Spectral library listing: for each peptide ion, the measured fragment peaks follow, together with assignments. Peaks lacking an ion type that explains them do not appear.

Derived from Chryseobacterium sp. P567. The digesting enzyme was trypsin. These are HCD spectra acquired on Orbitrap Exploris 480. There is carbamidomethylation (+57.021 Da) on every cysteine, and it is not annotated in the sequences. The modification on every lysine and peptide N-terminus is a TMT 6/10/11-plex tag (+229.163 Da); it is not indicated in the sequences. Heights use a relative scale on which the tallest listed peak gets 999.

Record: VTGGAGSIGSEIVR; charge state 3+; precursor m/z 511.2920
917.505; 24 y9 | 899.496; 13 y9-H2O |
860.486; 36 y8 | 773.451; 120 y7 |
759.419; 351 b7 | 755.436; 12 y7-H2O |
741.409; 277 b7-H2O | 731.424; 124 a7 |
672.387; 310 b6 | 660.367; 999 y6 |
644.390; 22 a6 | 643.345; 29 y6-NH3 |
642.355; 75 y6-H2O | 615.366; 229 b5 |
603.345; 160 y5 | 587.370; 84 a5 |
544.329; 364 b4 | 516.311; 55 y4 |
487.308; 64 b3 | 430.286; 63 b2 |
387.271; 88 y3 | 387.188; 34 int(IGSE) |
370.245; 19 y3-NH3 | 329.239; 70 b1 |
321.683; 15 y6-H2O++ | 301.244; 38 a1 |
274.187; 36 y2 | 274.103; 66 int(GSE) |
257.161; 41 y2-NH3 | 256.093; 47 int(GSE-H2O) |
230.170; 98 tag ion | 217.082; 16 int(SE) |
213.160; 11 int(IV) | 201.123; 14 int(SI) |
185.165; 16 int(IV-CO) | 175.119; 163 y1 |
173.128; 83 int(SI-CO) | 171.113; 17 int(IG) |
158.092; 19 y1-NH3 | 145.061; 44 int(GS) |
117.066; 24 int(GS-CO)
Conf.: near certain, 99%

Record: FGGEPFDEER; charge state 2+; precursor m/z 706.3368
1108.516; 126 b8 | 1035.444; 172 y9 |
979.470; 299 b7 | 864.444; 79 b6 |
792.353; 277 y6 | 620.323; 509 b4 |
592.328; 163 a4 | 491.282; 71 b3 |
433.205; 363 y3 | 377.240; 122 b1 |
304.162; 336 y2 | 230.170; 999 tag ion |
175.119; 804 y1 | 158.093; 157 y1-NH3 |
120.081; 200 immonium F | 112.087; 98 immonium R-NH3
Conf.: near certain, 99%